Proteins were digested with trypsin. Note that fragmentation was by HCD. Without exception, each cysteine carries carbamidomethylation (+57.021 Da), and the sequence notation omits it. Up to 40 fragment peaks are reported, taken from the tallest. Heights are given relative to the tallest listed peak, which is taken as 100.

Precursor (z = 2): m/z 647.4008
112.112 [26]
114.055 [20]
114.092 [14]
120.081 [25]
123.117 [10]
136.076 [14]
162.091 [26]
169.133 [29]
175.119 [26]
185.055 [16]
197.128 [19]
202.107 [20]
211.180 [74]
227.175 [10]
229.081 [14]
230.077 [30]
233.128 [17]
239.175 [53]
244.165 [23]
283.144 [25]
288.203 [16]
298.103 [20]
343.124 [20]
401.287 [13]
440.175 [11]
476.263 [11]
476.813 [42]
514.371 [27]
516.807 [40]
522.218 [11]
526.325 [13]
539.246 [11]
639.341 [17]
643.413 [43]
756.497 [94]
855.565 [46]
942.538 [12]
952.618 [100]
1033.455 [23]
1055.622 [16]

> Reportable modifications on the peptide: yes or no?
Yes, report acetylation on the N-terminus.

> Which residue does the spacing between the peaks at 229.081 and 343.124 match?
Taking the difference yields 114.043, in agreement with asparagine (N), residue mass 114.043.

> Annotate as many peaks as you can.
b1 = 114.055, y1 = 175.119, b2 = 229.081, y2 = 288.203, b3 = 343.124, y3 = 401.287, b4 = 440.175, y4 = 514.371, b5-NH3 = 522.218, b5 = 539.246

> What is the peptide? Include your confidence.
[Acetyl]-ADNPVLKLLLR [0.99]

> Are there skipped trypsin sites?
Missed after K7; count 1.

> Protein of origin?
Phenylalanine--tRNA ligase alpha subunit (Farsa, Q4FJQ2), residues 2 to 12.